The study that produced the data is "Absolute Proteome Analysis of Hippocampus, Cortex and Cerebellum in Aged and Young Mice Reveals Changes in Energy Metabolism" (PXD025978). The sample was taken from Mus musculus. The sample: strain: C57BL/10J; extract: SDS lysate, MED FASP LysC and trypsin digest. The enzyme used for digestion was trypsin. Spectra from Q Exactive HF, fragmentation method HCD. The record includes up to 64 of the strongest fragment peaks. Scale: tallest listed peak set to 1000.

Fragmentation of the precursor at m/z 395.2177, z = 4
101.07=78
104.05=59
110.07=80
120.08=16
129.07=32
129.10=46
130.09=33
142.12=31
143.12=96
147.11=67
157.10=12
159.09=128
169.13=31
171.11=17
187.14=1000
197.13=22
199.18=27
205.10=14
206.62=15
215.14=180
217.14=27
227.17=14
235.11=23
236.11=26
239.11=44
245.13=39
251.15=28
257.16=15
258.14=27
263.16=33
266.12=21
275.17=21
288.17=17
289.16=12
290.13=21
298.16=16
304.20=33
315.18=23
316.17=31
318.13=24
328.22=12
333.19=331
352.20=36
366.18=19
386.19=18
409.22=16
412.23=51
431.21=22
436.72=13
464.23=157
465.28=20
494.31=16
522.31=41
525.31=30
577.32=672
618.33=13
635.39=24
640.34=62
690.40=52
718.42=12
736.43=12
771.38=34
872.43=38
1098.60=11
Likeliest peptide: AGLTHLITMDLHQK
Conf.: 65%
Next best: AGLTHIITMDLHQK - 35%
Observed mass: 1576.842 Da
Peak assignments (first sequence): 101.07 [a2] | 104.05 [imm. M] | 110.07 [imm. H] | 129.07 [b2] | 129.10 [y1-H2O] | 130.09 [y1-NH3] | 147.11 [y1] | 206.62 [y3 2+] | 257.16 [y2-H2O] | 258.14 [y2-NH3] | 263.16 [y4 2+] | 275.17 [y2] | 288.17 [b6-H2O 2+] | 386.19 [y6 2+] | 412.23 [y3] | 436.72 [y7 2+] | 525.31 [y4] | 618.33 [y10 2+] | 640.34 [y5] | 771.38 [y6] | 872.43 [y7] | 1098.60 [y9]